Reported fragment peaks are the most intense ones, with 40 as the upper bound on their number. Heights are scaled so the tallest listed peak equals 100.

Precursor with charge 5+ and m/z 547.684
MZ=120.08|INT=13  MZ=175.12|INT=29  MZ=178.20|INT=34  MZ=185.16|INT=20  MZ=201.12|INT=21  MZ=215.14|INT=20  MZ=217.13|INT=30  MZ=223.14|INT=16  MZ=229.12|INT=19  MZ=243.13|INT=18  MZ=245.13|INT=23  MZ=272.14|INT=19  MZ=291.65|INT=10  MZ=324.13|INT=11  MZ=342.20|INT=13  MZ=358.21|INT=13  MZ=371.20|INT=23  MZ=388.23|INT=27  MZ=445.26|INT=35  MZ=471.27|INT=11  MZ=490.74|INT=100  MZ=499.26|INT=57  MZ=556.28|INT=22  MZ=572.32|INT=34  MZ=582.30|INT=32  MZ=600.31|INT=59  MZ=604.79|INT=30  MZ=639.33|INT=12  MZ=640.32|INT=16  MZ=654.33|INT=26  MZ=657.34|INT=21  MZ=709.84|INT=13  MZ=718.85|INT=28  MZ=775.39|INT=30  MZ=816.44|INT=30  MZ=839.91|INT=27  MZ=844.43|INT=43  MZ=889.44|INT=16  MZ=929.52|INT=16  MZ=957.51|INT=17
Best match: RDVQTPFLVELEVLDGHEPDGGRR, near certain, 99%
Elemental formula: C118H188N36O39; Calculated mass: 2733.3834 Da; Explained intensity: 90%; Cleavages seen: 15 of 23; Precursor neutral mass: 2733.384 Da
Matched peaks: 120.08 is immonium F, 175.12 is y1, 201.12 is int(VE-CO), 215.14 is int(EL-CO), 217.13 is int(PF-CO), 223.14 is y4²⁺, 229.12 is int(VE), 243.13 is int(EL), 245.13 is int(PF), 272.14 is b2, 291.65 is b5-H2O²⁺, 324.13 is int(GHE), 342.20 is int(LVE), 358.21 is int(PFL), 371.20 is b3, 445.26 is y4, 471.27 is a4, 490.74 is y9²⁺, 499.26 is b4, 572.32 is a5, 582.30 is b5-H2O, 600.31 is b5, 604.79 is y11²⁺, 639.33 is y6-H2O, 640.32 is y6-NH3, 654.33 is y12²⁺, 657.34 is y6, 709.84 is y13-H2O²⁺, 718.85 is y13²⁺, 775.39 is y14²⁺, 816.44 is a7, 839.91 is y15²⁺, 844.43 is b7, 889.44 is y16²⁺, 929.52 is a8, 957.51 is b8

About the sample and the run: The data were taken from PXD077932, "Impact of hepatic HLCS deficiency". The sample was obtained from Mus musculus. The protease here was trypsin. The spectra come from Orbitrap Fusion Lumos, and fragmentation was by HCD.